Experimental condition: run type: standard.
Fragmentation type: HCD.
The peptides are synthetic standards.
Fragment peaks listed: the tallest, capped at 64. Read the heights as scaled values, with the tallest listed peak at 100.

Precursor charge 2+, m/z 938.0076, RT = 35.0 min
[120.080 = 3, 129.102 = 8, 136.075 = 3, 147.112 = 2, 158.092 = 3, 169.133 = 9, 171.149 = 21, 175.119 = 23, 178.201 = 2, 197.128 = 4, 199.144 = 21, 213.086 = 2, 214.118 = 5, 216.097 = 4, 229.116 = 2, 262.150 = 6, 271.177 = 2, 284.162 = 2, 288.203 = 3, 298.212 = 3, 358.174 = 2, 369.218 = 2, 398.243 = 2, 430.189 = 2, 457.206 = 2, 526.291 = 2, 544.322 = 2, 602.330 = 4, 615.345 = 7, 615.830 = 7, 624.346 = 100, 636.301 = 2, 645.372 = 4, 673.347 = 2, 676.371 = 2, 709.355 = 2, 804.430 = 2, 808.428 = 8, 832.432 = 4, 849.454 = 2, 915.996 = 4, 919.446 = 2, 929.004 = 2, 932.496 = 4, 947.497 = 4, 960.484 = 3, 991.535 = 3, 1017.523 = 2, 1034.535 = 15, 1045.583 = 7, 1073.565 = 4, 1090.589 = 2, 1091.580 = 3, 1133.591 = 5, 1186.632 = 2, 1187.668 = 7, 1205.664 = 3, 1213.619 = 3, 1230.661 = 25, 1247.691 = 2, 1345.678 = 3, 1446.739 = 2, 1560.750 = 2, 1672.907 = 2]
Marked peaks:
136.075,Y immonium
158.092,y1-NH3
169.133,PV-CO internal
171.149,a2
175.119,y1
197.128,PV internal
199.144,b2
213.086,DP internal
214.118,VN internal
216.097,NT internal
271.177,y2-NH3
284.162,PVS internal
288.203,y2
298.212,b3
358.174,TQQ internal
526.291,y8++
544.322,y4
615.345,y10-H2O++
615.830,b11++
624.346,y10++
645.372,y5
673.347,y11-NH3++
808.428,y6
929.004,precursor-H2O++
947.497,y7-NH3
1034.535,y8-NH3
1133.591,y9-NH3
1213.619,b11-NH3
1230.661,b11
1247.691,y10
1345.678,y11-NH3
1446.739,y12-NH3
1560.750,y13-NH3
Top candidate: VVVNTDPVSRYTQQLR [0.99]
Modifications: none | Mass error: -0.2 ppm | Share of listed intensity explained: 76% | Bonds covered: 9 of 15 | Neutral mass: 1874.001 Da | Residues the ladder does not order: N4-D6, P7-V8, S9-R10